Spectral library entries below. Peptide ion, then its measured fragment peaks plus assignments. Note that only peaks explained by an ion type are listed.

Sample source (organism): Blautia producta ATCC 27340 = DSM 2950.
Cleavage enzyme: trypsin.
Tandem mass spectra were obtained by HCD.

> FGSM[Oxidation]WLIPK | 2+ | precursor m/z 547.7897
• 104.052 7 = immonium M
• 120.080 100 = immonium F
• 129.102 36 = y1-H2O
• 130.086 12 = y1-NH3
• 147.112 24 = y1
• 177.102 12 = a2
• 205.096 11 = b2
• 226.154 11 = y2-H2O
• 244.164 77 = y2
• 357.249 7 = y3
• 421.151 6 = b4-H2O
• 447.204 8 = internal M[Oxidation]WL
• 674.324 6 = b6-CH4SO
• 720.317 6 = b6-H2O
• 947.489 7 = y8
Reliability: 0.99

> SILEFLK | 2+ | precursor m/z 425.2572
• 120.081 9 = immonium F
• 129.102 10 = y1-H2O
• 147.112 7 = y1
• 173.128 100 = a2
• 201.124 12 = b2
• 243.133 19 = internal LE
• 260.196 14 = y2
• 390.202 20 = internal LEF
• 407.263 17 = y3
• 536.308 11 = y4
• 649.390 42 = y5
Reliability: 0.99

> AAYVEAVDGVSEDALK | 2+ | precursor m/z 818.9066
• 102.055 15 = immonium E
• 129.102 14 = y1-H2O
• 130.086 8 = y1-NH3
• 136.075 100 = immonium Y
• 147.112 13 = y1
• 244.128 11 = internal GVS
• 298.102 9 = internal EDA-H2O
• 300.154 14 = internal VEA
• 306.143 60 = b3
• 316.112 17 = internal EDA
• 331.233 10 = y3
• 392.182 9 = internal YVE
• 446.261 12 = y4
• 463.216 8 = internal AYVE
• 534.254 15 = b5
• 575.299 9 = y5
• 605.291 18 = b6
• 662.332 32 = y6
• 933.448 58 = y9
• 1032.515 45 = y10
• 1103.552 50 = y11
• 1214.583 11 = y12-H2O
• 1232.596 52 = y12
• 1331.654 16 = y13
Reliability: 0.98

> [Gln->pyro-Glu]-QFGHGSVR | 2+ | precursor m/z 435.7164
• 101.071 16 = immonium Q
• 110.072 38 = immonium H
• 120.081 18 = immonium F
• 158.093 11 = y1-NH3
• 175.119 69 = y1
• 231.114 12 = a2
• 278.154 31 = y5 2+
• 306.664 14 = y6 2+
• 371.198 17 = y7-H2O 2+
• 400.234 13 = y4-H2O
• 418.242 100 = y4
• 425.195 38 = a4
• 426.711 14 = precursor-H2O 2+
• 453.191 13 = b4
• 612.324 13 = y6
Reliability: 0.98

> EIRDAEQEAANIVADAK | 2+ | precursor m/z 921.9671
• 102.055 20 = a1
• 129.102 39 = y1-H2O
• 130.086 17 = y1-NH3
• 147.112 28 = y1
• 186.086 14 = internal AN
• 201.122 79 = y2-NH3
• 218.148 100 = y2
• 333.174 32 = y3
• 404.211 60 = y4
• 503.281 41 = y5
• 521.741 16 = b9 2+
• 557.258 23 = b10 2+
• 614.276 32 = b11 2+
• 670.820 38 = b12 2+
• 714.338 15 = b6
• 842.397 15 = b7
• 857.438 27 = y16 2+
• 912.954 60 = precursor-H2O 2+
• 971.440 21 = b8
• 1042.469 20 = b9
• 1113.510 27 = b10
• 1199.558 16 = a11
• 1227.547 52 = b11
• 1340.632 31 = b12
• 1439.692 35 = b13
• 1510.728 22 = b14
• 1625.777 68 = b15
• 1696.784 17 = b16
Reliability: 0.99